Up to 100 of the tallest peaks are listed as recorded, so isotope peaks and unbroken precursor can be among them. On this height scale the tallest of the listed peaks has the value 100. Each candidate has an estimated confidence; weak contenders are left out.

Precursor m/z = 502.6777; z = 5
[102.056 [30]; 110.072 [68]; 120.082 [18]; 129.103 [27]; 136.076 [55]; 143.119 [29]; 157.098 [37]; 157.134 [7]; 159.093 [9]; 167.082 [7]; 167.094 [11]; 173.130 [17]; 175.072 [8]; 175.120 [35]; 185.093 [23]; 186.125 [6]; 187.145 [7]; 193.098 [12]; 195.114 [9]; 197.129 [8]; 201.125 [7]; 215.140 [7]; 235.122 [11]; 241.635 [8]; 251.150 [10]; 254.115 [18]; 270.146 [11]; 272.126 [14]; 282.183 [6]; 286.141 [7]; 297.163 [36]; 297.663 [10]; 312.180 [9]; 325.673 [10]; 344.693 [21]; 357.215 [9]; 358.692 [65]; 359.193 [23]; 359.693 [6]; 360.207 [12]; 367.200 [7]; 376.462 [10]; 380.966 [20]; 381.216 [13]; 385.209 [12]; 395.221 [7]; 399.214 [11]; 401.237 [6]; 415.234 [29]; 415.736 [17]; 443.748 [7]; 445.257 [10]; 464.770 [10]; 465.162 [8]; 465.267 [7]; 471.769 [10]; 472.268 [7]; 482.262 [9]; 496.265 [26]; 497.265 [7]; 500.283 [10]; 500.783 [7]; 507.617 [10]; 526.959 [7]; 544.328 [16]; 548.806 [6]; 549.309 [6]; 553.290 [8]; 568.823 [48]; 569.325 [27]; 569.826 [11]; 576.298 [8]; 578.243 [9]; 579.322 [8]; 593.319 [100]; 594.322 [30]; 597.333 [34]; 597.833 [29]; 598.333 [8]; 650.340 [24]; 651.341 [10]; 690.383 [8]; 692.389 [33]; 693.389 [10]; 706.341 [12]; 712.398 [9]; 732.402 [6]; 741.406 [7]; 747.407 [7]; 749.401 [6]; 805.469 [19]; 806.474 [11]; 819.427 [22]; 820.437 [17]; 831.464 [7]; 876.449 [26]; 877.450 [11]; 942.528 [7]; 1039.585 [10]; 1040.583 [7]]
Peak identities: y(1)+ +R at 175.120, y(2)+ +H at 312.180, y(3)+ +S at 399.214, y(4)+ +P at 496.265, y(5)+ +P at 593.319, y(5)++ at 297.163, y(6)+ +V at 692.389, y(7)+ +L at 805.469, y(8)+ +H at 942.528, y(8)++ at 471.769, y(9)+ +P at 1039.585, y(10)++ +P at 568.823, y(13)++ +SSL at 712.398, y(14)+++ +P at 507.617, b(6)+ at 747.407, b(7)+ +E at 876.449, y(5)-NH3+ at 576.298, b(2)-NH3+ at 282.183, a(1)+ at 143.119, internal PS-CO at 157.098, internal PS-H2O at 167.082, internal SL-CO at 173.130, internal SS at 175.072, internal PS at 185.093, internal PP at 195.114, internal VP at 197.129, internal SL at 201.125, internal PH at 235.122, internal HL at 251.150, internal PSS-H2O at 254.115, internal PSS at 272.126, internal LDG at 286.141, internal KLD at 357.215, internal VPPS at 381.216, internal LPSS at 385.209, internal LPPH at 445.257, internal DGYE at 465.162, internal PSSLP at 482.262, internal PPHLV at 544.328, Imm-E at 102.056, Imm-H at 110.072, Imm-Y at 136.076, y(5)++ isotope at 297.663, y(8)++ isotope at 472.268, y(4)+ isotope at 497.265, y(10)++ isotope at 569.325, y(10)++ 2nd isotope at 569.826, y(5)+ isotope at 594.322, y(6)+ isotope at 693.389, y(7)+ isotope at 806.474, b(7)+ isotope at 877.450, y(9)+ isotope at 1040.583
Best match: (+57.02)-IKLDGYELPSSLPPHLVPPSHR (low, 60%); or IK(+57.02)LDGYELPSSLPPHLVPPSHR (very low, 15%); or something else (very low, 25%)
Too few site-determining ions to place the modification firmly.

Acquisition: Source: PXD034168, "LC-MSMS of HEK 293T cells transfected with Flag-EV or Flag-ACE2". Species: Homo sapiens. Sample conditions: strain: HEK293T; material: cell lysate; genotype: Flag empty vector; treatment: bait: none (Flag empty vector control); extract: anti-FLAG M2 immunoprecipitation, whole gel lane. The peptides come from proteins digested with trypsin. Fragment spectra were generated by HCD and measured on Q Exactive HF.